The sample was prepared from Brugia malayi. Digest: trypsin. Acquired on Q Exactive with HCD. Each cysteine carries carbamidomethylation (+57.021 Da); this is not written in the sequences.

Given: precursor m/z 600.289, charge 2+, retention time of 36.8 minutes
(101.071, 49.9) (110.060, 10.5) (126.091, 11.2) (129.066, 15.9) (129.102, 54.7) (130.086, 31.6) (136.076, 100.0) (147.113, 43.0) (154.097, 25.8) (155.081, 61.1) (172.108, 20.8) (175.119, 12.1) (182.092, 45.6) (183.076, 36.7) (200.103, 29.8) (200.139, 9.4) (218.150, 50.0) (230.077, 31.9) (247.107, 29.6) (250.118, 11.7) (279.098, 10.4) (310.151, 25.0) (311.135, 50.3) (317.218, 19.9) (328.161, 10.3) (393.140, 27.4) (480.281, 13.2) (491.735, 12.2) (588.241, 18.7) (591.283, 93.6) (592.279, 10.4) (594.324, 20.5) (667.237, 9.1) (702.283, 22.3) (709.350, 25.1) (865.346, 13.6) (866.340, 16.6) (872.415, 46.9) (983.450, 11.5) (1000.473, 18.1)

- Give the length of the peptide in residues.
  Residue count: 10.

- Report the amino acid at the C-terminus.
  Lysine (K).

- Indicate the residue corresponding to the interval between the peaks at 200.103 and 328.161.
  The interval measures 128.058 and matches glutamine (Q), residue mass 128.059.

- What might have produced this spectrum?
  {"QAQYDNYVAK": "99%"}

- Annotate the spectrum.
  {"147.113": "y1", "218.150": "y2", "317.218": "y3", "480.281": "y4", "594.324": "y5", "709.350": "y6", "872.415": "y7", "1000.473": "y8", "200.103": "b2", "328.161": "b3", "129.102": "y1-18", "130.086": "y1-17", "200.139": "y2-18", "983.450": "y8-17", "491.735": "y8-18^2", "182.092": "b2-18", "183.076": "b2-17", "310.151": "b3-18", "311.135": "b3-17", "588.241": "b5-18", "702.283": "b6-18", "865.346": "b7-18", "101.071": "a1", "172.108": "a2", "591.283": "parent-18^2", "230.077": "int(DN)", "279.098": "int(YD)", "393.140": "int(YDN)", "136.076": "imm. Y"}

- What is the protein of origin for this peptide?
  Bm3952, isoform b (Bm1_41005, A0A0H5SCA5), residues 214 to 223.

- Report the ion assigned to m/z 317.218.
  m/z 317.218 = y3; the last 3 residues (VAK), charge 1+.